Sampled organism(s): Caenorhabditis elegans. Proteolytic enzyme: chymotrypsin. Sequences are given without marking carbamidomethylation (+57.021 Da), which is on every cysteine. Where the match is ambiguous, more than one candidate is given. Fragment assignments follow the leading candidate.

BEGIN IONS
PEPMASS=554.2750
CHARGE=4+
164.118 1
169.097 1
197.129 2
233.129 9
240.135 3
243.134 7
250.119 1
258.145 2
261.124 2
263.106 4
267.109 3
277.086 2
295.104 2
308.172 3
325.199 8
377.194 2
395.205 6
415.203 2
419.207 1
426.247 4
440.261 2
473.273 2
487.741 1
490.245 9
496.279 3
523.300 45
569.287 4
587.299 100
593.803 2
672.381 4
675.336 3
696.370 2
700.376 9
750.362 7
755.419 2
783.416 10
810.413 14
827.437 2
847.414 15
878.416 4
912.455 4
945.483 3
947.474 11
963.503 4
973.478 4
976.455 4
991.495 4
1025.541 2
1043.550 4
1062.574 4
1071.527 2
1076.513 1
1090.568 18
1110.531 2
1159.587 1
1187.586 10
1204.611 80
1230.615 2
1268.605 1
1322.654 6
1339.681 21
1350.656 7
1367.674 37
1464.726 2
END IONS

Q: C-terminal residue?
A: Methionine, i.e. M.

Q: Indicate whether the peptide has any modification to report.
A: Yes, this peptide has oxidation on M18.

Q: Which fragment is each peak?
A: y5 at 587.299, b10 at 1204.611, y5-CH4SO at 523.300, b11 at 1367.674, a11 at 1339.681, b9 at 1090.568, y7 at 847.414, y7-CH4SO at 783.416, b10-NH3 at 1187.586, y4 at 490.245, int. YP-CO at 233.129, int. PAR at 325.199, b11-NH3 at 1350.656, y6 at 750.362, b3 at 395.205, a8 at 963.503, b8 at 991.495, b8-H2O at 973.478, y2 at 263.106, a9 at 1062.574, b7 at 878.416, y4-CH4SO at 426.247, b11-H2O²⁺ at 675.336, b2-H2O at 240.135, int. EH at 267.109, b10-H2O²⁺ at 593.803, b3-H2O at 377.194, b12 at 1464.726, int. YP at 261.124, b2 at 258.145, int. PDRDLV at 696.370, y10-CH4SO at 1159.587, y3 at 419.207, b8-NH3²⁺ at 487.741, int. PA at 169.097

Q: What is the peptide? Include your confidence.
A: KEHPDRDLVNYPYPARPM(ox) (0.99)

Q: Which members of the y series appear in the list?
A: y2, y3, y4, y5, y6 and y7.